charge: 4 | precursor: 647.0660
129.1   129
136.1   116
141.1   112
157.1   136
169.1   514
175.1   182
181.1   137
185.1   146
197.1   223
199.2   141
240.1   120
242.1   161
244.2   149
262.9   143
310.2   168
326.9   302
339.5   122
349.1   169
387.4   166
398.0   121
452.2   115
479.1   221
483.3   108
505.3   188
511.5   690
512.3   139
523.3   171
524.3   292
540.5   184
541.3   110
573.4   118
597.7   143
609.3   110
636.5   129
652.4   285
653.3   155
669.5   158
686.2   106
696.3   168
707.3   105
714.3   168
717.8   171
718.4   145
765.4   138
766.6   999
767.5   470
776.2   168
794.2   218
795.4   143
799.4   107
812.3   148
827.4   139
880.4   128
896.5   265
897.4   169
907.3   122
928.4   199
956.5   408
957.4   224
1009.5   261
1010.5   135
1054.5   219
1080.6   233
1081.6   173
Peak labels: y(1) +R (175.1), y(3) +VL (387.4), y(4) +H (524.3), y(4)^2+ (262.9), y(6) +GA (652.4), y(6)^2+ (326.9), y(7) +D (767.5), y(8) +E (896.5), y(9) +L (1009.5), y(10) +A (1080.6), y(13)^2+ +SGL (669.5), y(14)^2+ +P (717.8), y(15)^2+ +P (766.6), y(15)^3+ (511.5), b(7) (812.3), b(9) +LE (1054.5), b(4)-H3PO4 (483.3), b(4)-H3PO4^2+ (242.1), b(7)-H3PO4 (714.3), b(7)-H2O (794.2), b(8)-H3PO4 (827.4), b(8)-H2O (907.3), b(9)-H3PO4 (956.5), a(1) (129.1), y(6) 13C (653.3), b(7)-H2O 13C (795.4), y(8) 13C (897.4), b(9)-H3PO4 13C (957.4), y(9) 13C (1010.5), y(10) 13C (1081.6)
Rank 1: RQES[Phospho]GSSLEPPSGLALEDGAHVLR
How sure: likely, 65%
Other contenders: RQESGS[Phospho]SLEPPSGLALEDGAHVLR - long shot, 30%; RQESGSS[Phospho]LEPPSGLALEDGAHVLR - long shot, 5%
Source protein: Trafficking protein particle complex subunit 10 (Trappc10, Q3TLI0); Precursor neutral mass: 2584.235 Da

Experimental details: The sample was obtained from Mus musculus. Data acquired on Orbitrap Fusion Lumos. Fragment tolerance: 0.5 m/z.